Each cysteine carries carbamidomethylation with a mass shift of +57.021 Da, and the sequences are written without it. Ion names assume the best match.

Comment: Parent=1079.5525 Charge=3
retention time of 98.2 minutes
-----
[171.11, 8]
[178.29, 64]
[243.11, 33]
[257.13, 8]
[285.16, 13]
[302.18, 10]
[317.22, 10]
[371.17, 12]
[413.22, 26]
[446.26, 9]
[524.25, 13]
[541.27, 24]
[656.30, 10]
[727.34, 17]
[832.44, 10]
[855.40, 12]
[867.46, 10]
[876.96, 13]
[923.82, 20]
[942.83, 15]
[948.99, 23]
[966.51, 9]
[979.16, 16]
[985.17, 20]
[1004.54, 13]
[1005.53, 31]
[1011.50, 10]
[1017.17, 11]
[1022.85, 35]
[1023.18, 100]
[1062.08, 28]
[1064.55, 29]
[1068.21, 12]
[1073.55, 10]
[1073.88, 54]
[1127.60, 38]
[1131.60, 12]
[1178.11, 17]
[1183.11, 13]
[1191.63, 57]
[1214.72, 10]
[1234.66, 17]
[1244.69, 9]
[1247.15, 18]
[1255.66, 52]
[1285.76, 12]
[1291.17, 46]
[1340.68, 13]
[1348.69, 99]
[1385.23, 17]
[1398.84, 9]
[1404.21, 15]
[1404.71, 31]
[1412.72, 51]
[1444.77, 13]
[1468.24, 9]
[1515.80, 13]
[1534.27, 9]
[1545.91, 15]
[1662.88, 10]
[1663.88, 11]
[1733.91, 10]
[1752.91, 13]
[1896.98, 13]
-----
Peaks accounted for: 317.22 [y3 +GLK], 446.26 [y4 +E], 1131.60 [y10], 1244.69 [y11 +L], 1444.77 [y13 +AE], 1515.80 [y14 +A], 1662.88 [y15 +F], 1733.91 [y16 +A], 867.46 [y16(2+)], 1896.98 [y17 +Y], 948.99 [y17(2+)], 1005.53 [y18(2+) +I], 1062.08 [y19(2+) +I], 1127.60 [y20(2+) +M], 1191.63 [y21(2+) +Q], 1255.66 [y22(2+) +Q], 1291.17 [y23(2+) +A], 1348.69 [y24(2+) +D], 1412.72 [y25(2+) +Q], 1022.85 [y27(3+) +NQ], 171.11 [b2 +GI], 285.16 [b3 +N], 413.22 [b4 +Q], 541.27 [b5 +Q], 656.30 [b6 +D], 727.34 [b7 +A], 855.40 [b8 +Q], 1340.68 [b12], 1183.11 [y21-NH3(2+)], 1247.15 [y22-NH3(2+)], 1404.21 [y25-NH3(2+)], 1468.24 [y26-NH3(2+)], 524.25 [b5-NH3], 1073.55 [parent-H2O(3+)], 1073.88 [parent-NH3(3+)], 243.11 [internal NQ], 257.13 [internal QQ], 371.17 [internal NQQ], 1023.18 [y27(3+)+i], 1404.71 [y25-NH3(2+)+i], 1663.88 [y15+i]
ID: GINQQDAQQMIIYAFAAELTEALRDEGLK
Confidence: firm, 99%
Close rivals: nothing close
Elemental formula: C141H226N38O47S | Theoretical neutral mass: 3235.6183 Da | Explained intensity: 73% | Species: Escherichia coli | Neutral mass: 3235.636 Da

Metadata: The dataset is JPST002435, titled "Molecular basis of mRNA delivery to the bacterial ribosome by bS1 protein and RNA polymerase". The sample was prepared from Escherichia coli. The sample: fraction: peptide SEC fraction 6. Peptides were generated by digestion with trypsin. For these measurements the instrument was Orbitrap Fusion Lumos and fragmentation was done by HCD.